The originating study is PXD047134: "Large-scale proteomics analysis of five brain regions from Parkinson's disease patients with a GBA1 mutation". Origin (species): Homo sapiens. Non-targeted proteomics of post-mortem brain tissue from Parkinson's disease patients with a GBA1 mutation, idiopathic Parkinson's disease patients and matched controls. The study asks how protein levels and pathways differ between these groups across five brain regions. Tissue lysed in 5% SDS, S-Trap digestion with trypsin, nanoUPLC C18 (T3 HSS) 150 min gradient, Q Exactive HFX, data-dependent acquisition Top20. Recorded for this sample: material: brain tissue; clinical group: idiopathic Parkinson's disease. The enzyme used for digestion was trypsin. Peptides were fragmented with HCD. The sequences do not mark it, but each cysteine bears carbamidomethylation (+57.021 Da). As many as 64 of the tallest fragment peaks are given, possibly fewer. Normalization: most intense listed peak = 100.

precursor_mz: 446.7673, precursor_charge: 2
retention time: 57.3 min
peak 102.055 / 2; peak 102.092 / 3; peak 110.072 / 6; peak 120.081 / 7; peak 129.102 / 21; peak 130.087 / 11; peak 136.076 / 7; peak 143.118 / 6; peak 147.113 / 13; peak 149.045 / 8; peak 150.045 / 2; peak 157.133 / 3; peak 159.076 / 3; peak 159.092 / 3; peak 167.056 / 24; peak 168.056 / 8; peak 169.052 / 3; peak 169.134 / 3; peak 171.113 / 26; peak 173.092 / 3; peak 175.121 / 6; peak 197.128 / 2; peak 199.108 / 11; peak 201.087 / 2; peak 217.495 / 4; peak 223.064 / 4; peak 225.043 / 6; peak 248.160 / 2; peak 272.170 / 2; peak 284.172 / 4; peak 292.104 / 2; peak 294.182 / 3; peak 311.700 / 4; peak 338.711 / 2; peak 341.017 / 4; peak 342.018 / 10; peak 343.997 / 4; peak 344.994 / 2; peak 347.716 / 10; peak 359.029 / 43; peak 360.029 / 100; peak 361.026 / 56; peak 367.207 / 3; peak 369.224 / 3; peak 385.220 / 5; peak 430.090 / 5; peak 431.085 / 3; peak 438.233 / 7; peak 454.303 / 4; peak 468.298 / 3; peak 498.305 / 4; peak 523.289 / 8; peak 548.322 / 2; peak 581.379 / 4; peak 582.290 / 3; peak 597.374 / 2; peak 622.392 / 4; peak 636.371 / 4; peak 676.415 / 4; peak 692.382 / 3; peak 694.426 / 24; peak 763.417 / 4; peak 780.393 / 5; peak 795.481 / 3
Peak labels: 110.07 imm(H), 129.10 y1-H2O, 130.09 y1-NH3, 147.11 y1, 171.11 a2, 199.11 b2, 248.16 y2, 338.71 y6-H2O²⁺, 347.72 y6²⁺, 367.21 y3-H2O, 385.22 y3, 498.31 y4, 548.32 PVIHT internal, 597.37 y5, 676.42 y6-H2O, 694.43 y6, 795.48 y7
Likeliest peptide: PTPVIHTK - near certain
Mods: none | Calculated mass: 891.5178 Da | Error: +2.5 ppm | Matched intensity: 27% | Backbone bonds with an ion: 7 of 7 | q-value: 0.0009 | Protein: Creatine kinase U-type, mitochondrial (CKMT1A, P12532) | Protein positions: 409-416 | Residues the ladder does not order: none